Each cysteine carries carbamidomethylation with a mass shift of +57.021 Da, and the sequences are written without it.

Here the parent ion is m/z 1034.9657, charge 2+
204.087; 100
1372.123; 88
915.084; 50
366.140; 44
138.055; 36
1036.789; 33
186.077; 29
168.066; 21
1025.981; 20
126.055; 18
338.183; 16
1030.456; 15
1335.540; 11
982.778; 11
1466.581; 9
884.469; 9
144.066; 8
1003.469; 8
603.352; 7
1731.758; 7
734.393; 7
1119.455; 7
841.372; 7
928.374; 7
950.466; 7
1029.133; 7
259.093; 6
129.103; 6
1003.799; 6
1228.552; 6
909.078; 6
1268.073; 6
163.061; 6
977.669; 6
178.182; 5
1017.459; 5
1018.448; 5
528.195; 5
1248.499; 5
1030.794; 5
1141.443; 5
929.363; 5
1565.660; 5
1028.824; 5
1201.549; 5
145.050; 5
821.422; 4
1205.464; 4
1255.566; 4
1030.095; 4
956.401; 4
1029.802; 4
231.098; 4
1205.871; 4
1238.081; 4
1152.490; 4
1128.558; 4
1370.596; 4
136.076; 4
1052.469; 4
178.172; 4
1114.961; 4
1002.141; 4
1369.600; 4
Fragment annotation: y2 = 338.183, y7 = 841.372, y8 = 956.401, y9 = 1119.455, y10 = 1248.499, y11 = 1335.540, y12 = 1466.581, y13 = 1565.660, b5 = 603.352, b6 = 734.393, b7 = 821.422, b8 = 950.466, b10 = 1228.552, b15 = 1731.758, imm Y = 136.076
Rank 1: KFVEVMSEYN(+0.98)ATQ(+0.98)SDYR
Confidence in the match: probable
Molecular formula: C90H133N21O33S
Calculated mass: 2067.9095 Da
Error: +3.5 ppm
Cleavages seen: 8 of 16
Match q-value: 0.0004
Order not fixed by the main ion series: K1-E4, A11-D15, Y16-R17

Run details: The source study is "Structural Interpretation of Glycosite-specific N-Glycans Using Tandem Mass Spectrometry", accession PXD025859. Conditions of this sample: organism: Mus musculus; material: brain; treatment: sialidase. Cleavage enzyme: trypsin. The peptide ions were fragmented by HCD; the mass spectrometer was Orbitrap Fusion Lumos.